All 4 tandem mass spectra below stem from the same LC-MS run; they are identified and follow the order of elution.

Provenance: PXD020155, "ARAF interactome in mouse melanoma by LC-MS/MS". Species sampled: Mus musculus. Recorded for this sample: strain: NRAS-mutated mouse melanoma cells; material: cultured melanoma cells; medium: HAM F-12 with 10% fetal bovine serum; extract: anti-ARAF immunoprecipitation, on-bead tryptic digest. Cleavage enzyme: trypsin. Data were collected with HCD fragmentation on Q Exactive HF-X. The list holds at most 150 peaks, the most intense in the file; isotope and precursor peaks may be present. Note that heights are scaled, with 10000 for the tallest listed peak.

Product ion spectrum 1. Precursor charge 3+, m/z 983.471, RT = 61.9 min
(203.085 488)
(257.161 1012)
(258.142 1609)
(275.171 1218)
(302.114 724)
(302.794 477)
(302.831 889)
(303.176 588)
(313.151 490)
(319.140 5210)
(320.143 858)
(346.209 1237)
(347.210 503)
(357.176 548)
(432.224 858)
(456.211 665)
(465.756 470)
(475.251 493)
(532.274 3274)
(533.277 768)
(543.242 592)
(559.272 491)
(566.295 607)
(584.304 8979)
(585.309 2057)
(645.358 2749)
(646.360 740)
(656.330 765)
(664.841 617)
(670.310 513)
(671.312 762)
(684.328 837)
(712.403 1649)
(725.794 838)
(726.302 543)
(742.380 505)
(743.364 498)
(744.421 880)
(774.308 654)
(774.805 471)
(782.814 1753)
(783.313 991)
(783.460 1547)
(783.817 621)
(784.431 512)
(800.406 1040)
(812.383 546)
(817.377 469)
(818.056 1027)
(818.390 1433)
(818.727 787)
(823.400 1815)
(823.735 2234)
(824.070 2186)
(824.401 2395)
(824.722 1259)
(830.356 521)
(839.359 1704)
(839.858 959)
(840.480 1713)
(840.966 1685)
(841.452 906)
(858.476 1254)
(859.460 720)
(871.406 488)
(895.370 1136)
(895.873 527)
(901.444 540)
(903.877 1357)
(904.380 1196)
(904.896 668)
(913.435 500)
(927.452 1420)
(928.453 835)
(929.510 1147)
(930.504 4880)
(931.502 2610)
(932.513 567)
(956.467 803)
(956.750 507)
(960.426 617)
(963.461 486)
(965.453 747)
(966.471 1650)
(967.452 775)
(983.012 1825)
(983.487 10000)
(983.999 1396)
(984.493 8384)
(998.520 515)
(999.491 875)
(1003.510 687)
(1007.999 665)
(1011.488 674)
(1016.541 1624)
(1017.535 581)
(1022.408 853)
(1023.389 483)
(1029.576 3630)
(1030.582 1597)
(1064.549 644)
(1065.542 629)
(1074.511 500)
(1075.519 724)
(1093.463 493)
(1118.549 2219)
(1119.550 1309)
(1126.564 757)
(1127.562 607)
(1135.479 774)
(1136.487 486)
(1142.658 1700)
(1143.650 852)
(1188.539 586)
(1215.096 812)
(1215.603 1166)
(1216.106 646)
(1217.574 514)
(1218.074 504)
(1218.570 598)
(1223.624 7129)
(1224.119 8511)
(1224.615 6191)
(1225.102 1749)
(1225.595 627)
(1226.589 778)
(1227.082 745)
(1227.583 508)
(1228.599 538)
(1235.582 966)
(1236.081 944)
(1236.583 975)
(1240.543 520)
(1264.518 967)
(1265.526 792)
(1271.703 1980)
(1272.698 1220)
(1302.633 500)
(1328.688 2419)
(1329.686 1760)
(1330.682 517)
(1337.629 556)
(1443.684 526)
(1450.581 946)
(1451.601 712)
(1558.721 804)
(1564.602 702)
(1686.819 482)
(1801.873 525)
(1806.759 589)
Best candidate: AMEEM(ox)NGKDLEGENIEIVFAKPPDQK
Probability correct: 0.95
Other candidates: none
Monoisotopic mass: 2947.3943 Da
Bonds covered: 12 of 25
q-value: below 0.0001
Residues whose order the peaks leave open: A1-M2, E3-L10, G12-E13, F19-A20, P22-D24, Q25-K26
Annotated peaks: 275.17 y_2, 584.30 y_5, 712.40 y_6, 930.50 y_8, 465.76 y_8 2+, 1029.58 y_9, 1142.66 y_10, 1271.70 y_11, 203.09 b_2, 1135.48 b_10, 1264.52 b_11, 1450.58 b_13, 725.79 b_13 2+, 782.81 b_14 2+, 839.36 b_15 2+, 1806.76 b_16, 903.88 b_16 2+, 960.43 b_17 2+, 1337.63 b_24 2+, 257.16 y_2-H2O, 258.14 y_2-NH3, 566.30 y_5-H2O, 774.31 b_14-NH3 2+, 830.36 b_15-H2O 2+, 895.37 b_16-NH3 2+, 347.21 int(FAK), 357.18 int(ENI), 585.31 y_5 isotope, 726.30 b_13 2+ isotope, 774.81 b_14-NH3 2+ isotope, 783.31 b_14 2+ isotope, 783.82 b_14 2+ 2nd isotope, 839.86 b_15 2+ isotope, 895.87 b_16-NH3 2+ isotope, 904.38 b_16 2+ isotope, 931.50 y_8 isotope, 932.51 y_8 2nd isotope, 1030.58 y_9 isotope, 1136.49 b_10 isotope, 1265.53 b_11 isotope, 1272.70 y_11 isotope

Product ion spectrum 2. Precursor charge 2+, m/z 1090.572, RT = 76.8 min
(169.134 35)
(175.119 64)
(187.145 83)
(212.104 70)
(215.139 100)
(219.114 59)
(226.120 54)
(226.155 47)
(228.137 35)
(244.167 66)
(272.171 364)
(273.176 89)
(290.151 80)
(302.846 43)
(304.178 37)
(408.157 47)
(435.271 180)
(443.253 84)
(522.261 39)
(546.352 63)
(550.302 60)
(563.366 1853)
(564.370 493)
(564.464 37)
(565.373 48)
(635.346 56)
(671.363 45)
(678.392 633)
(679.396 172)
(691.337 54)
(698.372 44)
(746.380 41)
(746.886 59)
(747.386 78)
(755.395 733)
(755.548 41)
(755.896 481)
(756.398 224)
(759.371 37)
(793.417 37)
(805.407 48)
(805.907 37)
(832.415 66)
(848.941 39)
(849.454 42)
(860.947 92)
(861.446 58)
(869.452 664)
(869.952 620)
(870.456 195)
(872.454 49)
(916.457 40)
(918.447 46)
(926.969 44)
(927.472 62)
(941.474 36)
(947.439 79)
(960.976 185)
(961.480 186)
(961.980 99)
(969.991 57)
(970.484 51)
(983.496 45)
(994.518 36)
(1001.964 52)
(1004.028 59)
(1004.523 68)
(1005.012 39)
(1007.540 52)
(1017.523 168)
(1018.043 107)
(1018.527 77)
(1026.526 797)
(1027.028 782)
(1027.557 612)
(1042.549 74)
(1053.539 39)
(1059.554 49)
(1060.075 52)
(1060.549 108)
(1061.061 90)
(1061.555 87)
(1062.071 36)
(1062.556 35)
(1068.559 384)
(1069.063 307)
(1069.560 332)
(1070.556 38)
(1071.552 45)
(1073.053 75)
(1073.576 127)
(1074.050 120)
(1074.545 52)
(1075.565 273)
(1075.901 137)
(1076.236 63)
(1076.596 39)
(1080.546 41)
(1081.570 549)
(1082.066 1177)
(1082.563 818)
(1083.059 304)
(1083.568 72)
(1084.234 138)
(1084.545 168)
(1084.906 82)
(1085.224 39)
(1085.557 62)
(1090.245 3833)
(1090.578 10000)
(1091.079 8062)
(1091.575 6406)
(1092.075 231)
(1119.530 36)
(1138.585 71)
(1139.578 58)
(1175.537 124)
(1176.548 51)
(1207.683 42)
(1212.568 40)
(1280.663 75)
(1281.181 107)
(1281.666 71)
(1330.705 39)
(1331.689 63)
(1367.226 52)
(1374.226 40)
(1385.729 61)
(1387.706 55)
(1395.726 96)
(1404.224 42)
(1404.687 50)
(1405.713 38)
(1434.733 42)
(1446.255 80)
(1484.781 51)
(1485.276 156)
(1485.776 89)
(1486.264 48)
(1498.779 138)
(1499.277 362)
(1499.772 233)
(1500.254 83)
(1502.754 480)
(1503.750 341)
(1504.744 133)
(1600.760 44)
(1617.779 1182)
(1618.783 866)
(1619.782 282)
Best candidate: TLLDIDNTRMTLDDFRIK
Probability correct: 0.99
Other candidates: none
Monoisotopic mass: 2179.1307 Da
Bonds covered: 12 of 17
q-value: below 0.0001
Residues whose order the peaks leave open: T1-L2, I5-D6, T8-R9, T11-L12, F15-R16
Annotated peaks: 563.37 y_4, 678.39 y_5, 793.42 y_6, 1007.54 y_8, 1138.59 y_9, 1395.73 y_11, 698.37 y_11 2+, 755.40 y_12 2+, 869.45 y_14 2+, 926.97 y_15 2+, 983.50 y_16 2+, 215.14 b_2, 443.25 b_4, 671.36 b_6, 1042.55 b_9, 1387.71 b_12, 1502.75 b_13, 1617.78 b_14, 960.98 b_16 2+, 1017.52 b_17 2+, 746.38 y_12-H2O 2+, 746.89 y_12-NH3 2+, 860.95 y_14-NH3 2+, 918.45 y_15-NH3 2+, 1600.76 b_14-NH3, 187.15 a_2, 1081.57 precursor-H2O 2+, 1082.07 precursor-NH3 2+, 1090.58 precursor 2+, 304.18 int(FR), 564.37 y_4 isotope, 565.37 y_4 2nd isotope, 679.40 y_5 isotope, 747.39 y_12-NH3 2+ isotope, 755.90 y_12 2+ isotope, 756.40 y_12 2+ 2nd isotope, 861.45 y_14-NH3 2+ isotope, 869.95 y_14 2+ isotope, 870.46 y_14 2+ 2nd isotope, 927.47 y_15 2+ isotope, 961.48 b_16 2+ isotope, 961.98 b_16 2+ 2nd isotope, 1082.56 precursor-NH3 2+ isotope, 1083.06 precursor-NH3 2+ 2nd isotope, 1083.57 precursor-NH3 2+ 3rd isotope, 1091.08 precursor 2+ isotope, 1091.58 precursor 2+ 2nd isotope, 1092.08 precursor 2+ 3rd isotope, 1503.75 b_13 isotope, 1504.74 b_13 2nd isotope, 1618.78 b_14 isotope, 1619.78 b_14 2nd isotope

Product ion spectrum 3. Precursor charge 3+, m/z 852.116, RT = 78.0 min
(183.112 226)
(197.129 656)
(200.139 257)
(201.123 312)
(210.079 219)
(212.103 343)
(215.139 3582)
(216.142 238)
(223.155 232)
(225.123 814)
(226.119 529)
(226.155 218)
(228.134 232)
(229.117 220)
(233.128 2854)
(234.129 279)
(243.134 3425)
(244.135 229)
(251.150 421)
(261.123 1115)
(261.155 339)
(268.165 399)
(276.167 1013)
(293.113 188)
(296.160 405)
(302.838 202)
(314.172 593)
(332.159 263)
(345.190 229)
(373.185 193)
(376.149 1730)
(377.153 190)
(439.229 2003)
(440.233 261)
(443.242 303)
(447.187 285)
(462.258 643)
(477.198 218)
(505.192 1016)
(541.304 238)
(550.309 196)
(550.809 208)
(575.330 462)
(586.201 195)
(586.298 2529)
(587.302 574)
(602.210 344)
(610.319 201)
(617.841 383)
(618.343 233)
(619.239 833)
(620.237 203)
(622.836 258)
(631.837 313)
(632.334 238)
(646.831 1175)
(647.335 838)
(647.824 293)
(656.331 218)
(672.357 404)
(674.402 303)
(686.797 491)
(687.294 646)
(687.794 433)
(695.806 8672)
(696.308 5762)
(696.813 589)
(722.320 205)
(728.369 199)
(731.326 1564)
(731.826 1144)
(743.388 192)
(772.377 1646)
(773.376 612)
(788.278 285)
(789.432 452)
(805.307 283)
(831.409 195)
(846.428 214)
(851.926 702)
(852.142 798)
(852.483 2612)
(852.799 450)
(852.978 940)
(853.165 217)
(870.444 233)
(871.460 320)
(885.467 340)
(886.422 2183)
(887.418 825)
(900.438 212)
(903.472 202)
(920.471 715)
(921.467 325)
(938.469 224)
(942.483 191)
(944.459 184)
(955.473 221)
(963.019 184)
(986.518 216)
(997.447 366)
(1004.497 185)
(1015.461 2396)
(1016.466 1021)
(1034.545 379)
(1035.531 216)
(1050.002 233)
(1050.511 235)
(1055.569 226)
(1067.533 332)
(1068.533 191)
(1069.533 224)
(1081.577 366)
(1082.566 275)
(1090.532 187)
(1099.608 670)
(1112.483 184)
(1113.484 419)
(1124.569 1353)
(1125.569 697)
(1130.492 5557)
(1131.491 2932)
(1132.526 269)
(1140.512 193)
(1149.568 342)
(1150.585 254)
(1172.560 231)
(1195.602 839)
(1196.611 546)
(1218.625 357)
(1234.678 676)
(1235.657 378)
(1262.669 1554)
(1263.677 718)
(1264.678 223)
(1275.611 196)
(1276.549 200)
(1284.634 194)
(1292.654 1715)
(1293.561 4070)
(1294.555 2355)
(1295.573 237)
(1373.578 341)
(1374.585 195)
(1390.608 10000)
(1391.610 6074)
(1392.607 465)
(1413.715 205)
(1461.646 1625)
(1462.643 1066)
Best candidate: IDGKVRTDITYPAGFMDVISIDK
Probability correct: 0.99
Other candidates: none
Monoisotopic mass: 2553.3149 Da
Bonds covered: 13 of 22
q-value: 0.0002
Residues whose order the peaks leave open: I1-D2, G3-D8, I9-T10, I21-K23
Annotated peaks: 462.26 y_4, 575.33 y_5, 674.40 y_6, 789.43 y_7, 920.47 y_8, 1067.53 y_9, 1124.57 y_10, 1195.60 y_11, 1292.65 y_12, 646.83 y_12 2+, 728.37 y_13 2+, 229.12 b_2, 885.47 b_8, 443.24 b_8 2+, 1099.61 b_10, 550.31 b_10 2+, 1262.67 b_11, 631.84 b_11 2+, 1090.53 b_20 2+, 1275.61 y_12-NH3, 1081.58 b_10-H2O, 1082.57 b_10-NH3, 541.30 b_10-H2O 2+, 622.84 b_11-H2O 2+, 1413.72 b_13-NH3, 201.12 a_2, 1234.68 a_11, 846.43 precursor-NH3 3+, 550.81 b_10 2+ isotope, 632.33 b_11 2+ isotope, 647.34 y_12 2+ isotope, 921.47 y_8 isotope, 1068.53 y_9 isotope, 1069.53 y_9 2nd isotope, 1125.57 y_10 isotope, 1196.61 y_11 isotope, 1263.68 b_11 isotope, 1264.68 b_11 2nd isotope
Apparently also in the isolation window: ELAPYDENWFYTR [z=2] - 243.13 b_2, 276.17 y_2, 314.17 b_3, 439.23 y_3, 586.30 y_4, 772.38 y_5, 886.42 y_6, 1015.46 y_7, 1130.49 y_8, 1390.61 y_10, 1461.65 y_11

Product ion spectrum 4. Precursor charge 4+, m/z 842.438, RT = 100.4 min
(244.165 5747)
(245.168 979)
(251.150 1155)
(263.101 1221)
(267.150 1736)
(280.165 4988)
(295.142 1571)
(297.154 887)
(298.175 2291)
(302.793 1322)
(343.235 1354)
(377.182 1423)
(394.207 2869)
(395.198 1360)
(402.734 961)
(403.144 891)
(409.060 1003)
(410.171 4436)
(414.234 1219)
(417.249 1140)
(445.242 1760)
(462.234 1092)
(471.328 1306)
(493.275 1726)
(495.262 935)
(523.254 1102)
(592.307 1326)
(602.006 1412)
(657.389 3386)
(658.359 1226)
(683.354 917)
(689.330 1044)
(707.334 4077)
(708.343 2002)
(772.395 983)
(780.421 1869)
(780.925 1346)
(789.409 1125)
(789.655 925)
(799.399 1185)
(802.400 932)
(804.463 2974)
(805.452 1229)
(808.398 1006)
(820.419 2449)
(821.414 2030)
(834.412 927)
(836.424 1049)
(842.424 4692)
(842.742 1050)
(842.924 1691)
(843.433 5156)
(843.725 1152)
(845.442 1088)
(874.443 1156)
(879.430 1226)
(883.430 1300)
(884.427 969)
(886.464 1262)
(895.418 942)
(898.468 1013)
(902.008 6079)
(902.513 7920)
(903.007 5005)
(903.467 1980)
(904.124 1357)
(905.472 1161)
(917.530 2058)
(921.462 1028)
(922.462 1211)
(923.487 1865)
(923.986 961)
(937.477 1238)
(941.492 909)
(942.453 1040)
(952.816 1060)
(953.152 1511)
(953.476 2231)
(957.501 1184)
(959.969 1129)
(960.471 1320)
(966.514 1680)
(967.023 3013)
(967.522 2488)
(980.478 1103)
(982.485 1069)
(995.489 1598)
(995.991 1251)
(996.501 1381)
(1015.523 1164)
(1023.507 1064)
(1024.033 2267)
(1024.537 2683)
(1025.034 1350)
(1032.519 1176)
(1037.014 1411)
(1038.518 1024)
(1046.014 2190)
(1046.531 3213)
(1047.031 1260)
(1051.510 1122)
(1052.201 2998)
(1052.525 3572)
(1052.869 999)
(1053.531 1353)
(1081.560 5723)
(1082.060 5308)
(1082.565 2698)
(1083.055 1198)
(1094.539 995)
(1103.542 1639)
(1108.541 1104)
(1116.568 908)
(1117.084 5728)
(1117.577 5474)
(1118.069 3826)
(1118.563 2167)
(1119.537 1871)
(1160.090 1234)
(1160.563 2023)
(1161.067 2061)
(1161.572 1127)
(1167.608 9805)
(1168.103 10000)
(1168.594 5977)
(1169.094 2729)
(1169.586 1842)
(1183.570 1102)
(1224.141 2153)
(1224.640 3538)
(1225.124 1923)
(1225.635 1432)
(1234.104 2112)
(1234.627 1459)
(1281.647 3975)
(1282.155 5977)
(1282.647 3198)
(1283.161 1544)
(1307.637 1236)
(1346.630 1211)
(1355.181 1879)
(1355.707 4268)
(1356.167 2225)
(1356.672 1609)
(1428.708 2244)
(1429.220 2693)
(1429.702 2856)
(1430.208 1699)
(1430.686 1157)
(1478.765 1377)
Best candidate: VNPTVFFDITADDEPLGRVSFELFADKVPK
Probability correct: 0.99
Other candidates: none
Monoisotopic mass: 3365.7184 Da
Bonds covered: 16 of 29
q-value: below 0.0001
Residues whose order the peaks leave open: V1-V5, P15-E22, A25-D26, P29-K30
Annotated peaks: 244.17 y_2, 343.24 y_3, 471.33 y_4, 657.39 y_6, 804.46 y_7, 402.73 y_7 2+, 917.53 y_8, 902.01 y_16 2+, 966.51 y_17 2+, 1024.03 y_18 2+, 1081.56 y_19 2+, 1117.08 y_20 2+, 1167.61 y_21 2+, 1224.14 y_22 2+, 1281.65 y_23 2+, 1355.18 y_24 2+, 1428.71 y_25 2+, 952.82 y_25 3+, 658.36 b_6, 1108.54 y_20-NH3 2+, 394.21 b_4-H2O, 395.20 b_4-NH3, 493.28 b_5-H2O, 1015.52 b_9-H2O, 1116.57 b_10-H2O, 280.17 int(PTV-H2O), 298.18 int(PTV), 403.14 int(TADD), 410.17 int(FFD), 414.23 int(ADKV), 445.24 int(PTVF), 462.23 int(FADK), 495.26 int(TVFF), 523.25 int(FFDI), 592.31 int(PTVFF), 707.33 int(PTVFFD), 245.17 y_2 isotope, 708.34 int(PTVFFD) isotope, 902.51 y_16 2+ isotope, 903.01 y_16 2+ 2nd isotope, 953.15 y_25 3+ isotope, 967.02 y_17 2+ isotope, 967.52 y_17 2+ 2nd isotope, 1024.54 y_18 2+ isotope, 1025.03 y_18 2+ 2nd isotope, 1082.06 y_19 2+ isotope, 1082.57 y_19 2+ 2nd isotope, 1117.58 y_20 2+ isotope, 1118.07 y_20 2+ 2nd isotope, 1118.56 y_20 2+ 3rd isotope, 1168.10 y_21 2+ isotope, 1168.59 y_21 2+ 2nd isotope, 1169.09 y_21 2+ 3rd isotope, 1224.64 y_22 2+ isotope, 1282.16 y_23 2+ isotope, 1282.65 y_23 2+ 2nd isotope, 1429.22 y_25 2+ isotope